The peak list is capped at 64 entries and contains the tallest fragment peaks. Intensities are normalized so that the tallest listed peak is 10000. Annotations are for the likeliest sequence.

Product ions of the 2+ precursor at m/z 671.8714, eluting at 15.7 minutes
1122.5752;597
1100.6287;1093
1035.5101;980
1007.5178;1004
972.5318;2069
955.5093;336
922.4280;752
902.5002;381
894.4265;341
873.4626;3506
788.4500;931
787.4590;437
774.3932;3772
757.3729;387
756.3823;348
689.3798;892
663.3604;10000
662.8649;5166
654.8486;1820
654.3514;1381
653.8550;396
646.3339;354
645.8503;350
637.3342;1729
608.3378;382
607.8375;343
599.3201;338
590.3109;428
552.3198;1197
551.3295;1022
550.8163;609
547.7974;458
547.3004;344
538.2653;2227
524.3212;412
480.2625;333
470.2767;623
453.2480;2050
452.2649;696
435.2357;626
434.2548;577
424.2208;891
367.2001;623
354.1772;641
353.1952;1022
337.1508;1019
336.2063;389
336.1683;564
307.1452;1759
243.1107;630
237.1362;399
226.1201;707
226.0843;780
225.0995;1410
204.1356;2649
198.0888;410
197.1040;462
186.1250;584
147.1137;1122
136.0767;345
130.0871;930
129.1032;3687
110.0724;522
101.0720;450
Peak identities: 663.36 (parent-NH3^2) | 662.86 (parent-H2O^2) | 774.39 (y7) | 129.10 (y1-H2O) | 873.46 (y8) | 204.14 (y2) | 538.27 (y5) | 972.53 (y9) | 453.25 (b4-NH3) | 637.33 (y6) | 225.10 (b2-H2O) | 552.32 (b5-NH3) | 147.11 (y1) | 1100.63 (y10) | 551.33 (b5-H2O) | 353.20 (b3-H2O) | 788.45 (b7-NH3) | 130.09 (y1-NH3) | 689.38 (b6-NH3) | 424.22 (y4) | 226.08 (b2-NH3) | 452.26 (b4-H2O) | 354.18 (b3-NH3) | 243.11 (b2) | 367.20 (y3) | 470.28 (b4) | 550.82 (y10^2) | 1122.58 (b10-NH3) | 186.13 (y2-H2O) | 110.07 (imm H) | 101.07 (a1) | 787.46 (b7-H2O) | 237.14 (VH internal) | 336.21 (VVH internal) | 757.37 (y7-NH3) | 608.34 (y11^2 M+1) | 136.08 (imm Y) | 607.84 (y11^2) | 599.32 (y11-NH3^2) | 955.51 (y9-NH3) | 480.26 (b9-NH3^2)
Leading candidate: QNKVVHVNGYGK [99%]
Elemental formula: C59H95N19O17
Backbone bonds with an ion: 11 of 11
Measured neutral mass: 1341.728 Da
Order not shown by the fragments: none

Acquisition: Sample species: Homo sapiens. Experimental condition: extract: whole proteome; method: triplex SILAC (light/medium/heavy), basic reversed-phase fractionation, Q Exactive; silac mix: light DMSO, medium lenalidomide 1 uM, heavy lenalidomide 10 uM; fraction: 18. Proteolysis: trypsin. The peptide ions were fragmented by HCD.